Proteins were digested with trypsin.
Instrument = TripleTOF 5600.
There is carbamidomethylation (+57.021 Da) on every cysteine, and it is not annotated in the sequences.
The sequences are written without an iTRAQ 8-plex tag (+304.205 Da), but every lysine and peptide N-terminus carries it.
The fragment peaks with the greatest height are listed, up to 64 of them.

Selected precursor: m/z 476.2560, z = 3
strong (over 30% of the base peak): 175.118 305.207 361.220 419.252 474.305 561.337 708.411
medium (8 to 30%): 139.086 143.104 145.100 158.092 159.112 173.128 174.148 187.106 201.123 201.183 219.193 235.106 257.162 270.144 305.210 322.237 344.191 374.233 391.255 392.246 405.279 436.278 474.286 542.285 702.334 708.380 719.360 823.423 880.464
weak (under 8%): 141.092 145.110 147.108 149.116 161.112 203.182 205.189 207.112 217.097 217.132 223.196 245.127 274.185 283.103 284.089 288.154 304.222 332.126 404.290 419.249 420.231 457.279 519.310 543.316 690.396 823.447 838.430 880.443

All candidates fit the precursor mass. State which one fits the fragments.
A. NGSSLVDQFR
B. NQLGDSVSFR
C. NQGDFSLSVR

Option: C; peptide: NQGDFSLSVR.

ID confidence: 0.99
Ion assignments: 175.118 [y1], 274.185 [y2], 361.220 [y3], 474.305 [y4], 561.337 [y5], 708.411 [y6], 823.423 [y7], 880.443 [y8], 419.252 [b1], 719.360 [b4], 158.092 [y1-NH3], 257.162 [y2-NH3], 344.191 [y3-NH3], 457.279 [y4-NH3], 543.316 [y5-H2O], 690.396 [y6-H2O], 702.334 [b4-NH3], 391.255 [a1], 519.310 [a2], 159.112 [internal SV-CO], 173.128 [internal SL-CO], 187.106 [internal SV], 201.123 [internal SL], 207.112 [internal FS-CO], 217.097 [internal FS-H2O], 235.106 [internal FS], 270.144 [internal SLS-H2O], 288.154 [internal SLS], 305.210 [tag ion]